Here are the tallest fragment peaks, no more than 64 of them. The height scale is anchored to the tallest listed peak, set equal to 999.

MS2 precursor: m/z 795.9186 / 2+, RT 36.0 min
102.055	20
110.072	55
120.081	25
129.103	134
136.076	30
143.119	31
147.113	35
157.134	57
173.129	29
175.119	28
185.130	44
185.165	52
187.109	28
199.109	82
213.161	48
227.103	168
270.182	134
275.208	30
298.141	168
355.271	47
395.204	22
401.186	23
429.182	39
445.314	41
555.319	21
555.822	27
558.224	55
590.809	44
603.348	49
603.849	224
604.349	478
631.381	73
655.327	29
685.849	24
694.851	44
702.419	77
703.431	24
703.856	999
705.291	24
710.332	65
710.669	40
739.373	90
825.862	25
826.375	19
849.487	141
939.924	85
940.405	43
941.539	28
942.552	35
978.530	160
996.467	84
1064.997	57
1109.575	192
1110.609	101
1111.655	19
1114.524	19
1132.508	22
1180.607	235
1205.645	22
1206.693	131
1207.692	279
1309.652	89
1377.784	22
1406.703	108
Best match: LAPEAMEFAGEGLKK (secure, 99%)
Modified residues: none; Formula: C71H115N17O22S; Monoisotopic mass: 1589.8123 Da; Intensity explained: 56%; Bonds covered: 12 of 14; Peptide ends: one end was not made by the enzyme; Order not shown by the fragments: G10-E11, G12-L13
Marked peaks: 147.113: y(1); 275.208: y(2); 445.314: y(4); 631.381: y(6); 702.419: y(7); 849.487: y(8); 978.530: y(9); 1109.575: y(10); 1180.607: y(11); 590.809: y(11)^2; 1309.652: y(12); 655.327: y(12)^2; 1406.703: y(13); 703.856: y(13)^2; 739.373: y(14)^2; 185.130: b(2); 129.103: y(1)-H2O; 694.851: y(13)-H2O^2; 157.134: a(2); 199.109: PE-CO internal; 227.103: PE internal; 298.141: APE internal; 429.182: PEAM internal; 558.224: PEAME internal; 705.291: PEAMEF internal; 102.055: immonium E; 120.081: immonium F

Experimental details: The sample originates from Desulfofundulus sp. TPOSR. Digested with trypsin. Instrument: Orbitrap Exploris 480, HCD.